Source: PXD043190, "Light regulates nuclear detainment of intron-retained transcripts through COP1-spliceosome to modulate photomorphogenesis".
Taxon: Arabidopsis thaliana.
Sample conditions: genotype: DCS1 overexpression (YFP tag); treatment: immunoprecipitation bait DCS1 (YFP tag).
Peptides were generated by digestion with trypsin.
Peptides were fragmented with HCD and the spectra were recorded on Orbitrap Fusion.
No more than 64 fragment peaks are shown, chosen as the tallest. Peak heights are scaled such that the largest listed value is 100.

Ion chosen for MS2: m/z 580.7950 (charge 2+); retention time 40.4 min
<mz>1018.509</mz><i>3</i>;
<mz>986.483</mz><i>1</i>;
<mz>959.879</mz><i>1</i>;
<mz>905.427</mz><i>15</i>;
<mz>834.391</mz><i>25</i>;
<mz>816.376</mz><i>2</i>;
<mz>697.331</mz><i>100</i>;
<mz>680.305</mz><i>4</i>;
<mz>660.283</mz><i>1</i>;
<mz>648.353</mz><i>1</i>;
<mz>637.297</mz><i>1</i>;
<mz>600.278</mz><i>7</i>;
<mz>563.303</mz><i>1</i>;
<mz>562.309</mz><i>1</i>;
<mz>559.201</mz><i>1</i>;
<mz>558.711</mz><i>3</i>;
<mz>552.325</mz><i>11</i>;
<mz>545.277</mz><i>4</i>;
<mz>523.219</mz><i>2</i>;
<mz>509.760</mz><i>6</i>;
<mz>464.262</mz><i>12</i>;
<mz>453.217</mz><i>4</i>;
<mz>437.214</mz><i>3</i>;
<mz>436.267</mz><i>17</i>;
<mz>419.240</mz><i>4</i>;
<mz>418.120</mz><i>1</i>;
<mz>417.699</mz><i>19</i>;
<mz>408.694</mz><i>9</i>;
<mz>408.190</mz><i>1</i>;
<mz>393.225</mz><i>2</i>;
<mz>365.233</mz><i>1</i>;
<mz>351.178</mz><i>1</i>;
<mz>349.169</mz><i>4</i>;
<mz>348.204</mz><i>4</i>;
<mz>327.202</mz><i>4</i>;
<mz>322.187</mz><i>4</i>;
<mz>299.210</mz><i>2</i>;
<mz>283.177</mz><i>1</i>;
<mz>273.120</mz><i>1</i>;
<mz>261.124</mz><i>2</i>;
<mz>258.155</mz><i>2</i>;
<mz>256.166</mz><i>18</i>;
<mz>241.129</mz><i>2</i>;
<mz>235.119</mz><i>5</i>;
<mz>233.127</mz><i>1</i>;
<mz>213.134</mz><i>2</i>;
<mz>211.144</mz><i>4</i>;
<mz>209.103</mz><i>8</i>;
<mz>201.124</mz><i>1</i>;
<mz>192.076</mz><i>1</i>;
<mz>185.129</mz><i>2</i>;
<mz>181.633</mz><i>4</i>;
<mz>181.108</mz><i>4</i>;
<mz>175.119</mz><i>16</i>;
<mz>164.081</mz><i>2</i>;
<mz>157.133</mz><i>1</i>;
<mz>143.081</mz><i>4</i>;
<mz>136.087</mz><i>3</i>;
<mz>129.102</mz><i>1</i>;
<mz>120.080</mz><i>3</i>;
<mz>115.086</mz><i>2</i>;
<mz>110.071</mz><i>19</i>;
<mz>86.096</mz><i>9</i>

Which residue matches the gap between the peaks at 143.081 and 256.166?
The difference is 113.085, which corresponds to leucine or isoleucine (L/I), residue mass 113.084.

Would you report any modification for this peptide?
Nope.

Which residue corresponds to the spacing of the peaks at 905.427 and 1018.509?
The separation is 113.082, consistent with leucine or isoleucine (L/I) at residue mass 113.084.

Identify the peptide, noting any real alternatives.
AALAHPYFDR (confidence 99%)

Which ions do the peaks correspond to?
mz,ion
697.331,y5
834.391,y6
110.071,immonium H
417.699,y6^2
256.166,b3
436.267,a5
175.119,y1
905.427,y7
464.262,b5
86.096,immonium L/I
408.694,y6-18^2
209.103,internal AH
600.278,y4
509.760,y8^2
235.119,internal HP
545.277,y9^2
181.108,internal AH-28
322.187,internal LAH
327.202,b4
349.169,y5^2
143.081,b2
419.240,internal LAHP
680.305,y5-17
453.217,y7^2
1018.509,y8
120.080,immonium F
437.214,y3
115.086,a2
185.129,internal AL
816.376,y6-18
261.124,internal PY
393.225,internal ALAH
523.219,internal PYFD
299.210,a4
408.190,internal PYF
157.133,internal AL-28
273.120,y2-17
233.127,internal PY-28

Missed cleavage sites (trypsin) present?
No missed cleavages.

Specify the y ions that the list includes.
y1, y3, y4, y5, y6, y7, y8 and y9.

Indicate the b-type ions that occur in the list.
b2, b3, b4 and b5.

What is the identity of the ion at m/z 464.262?
The peak at m/z 464.262 is assigned to b5, which represents the first 5 residues (AALAH), charge 1+.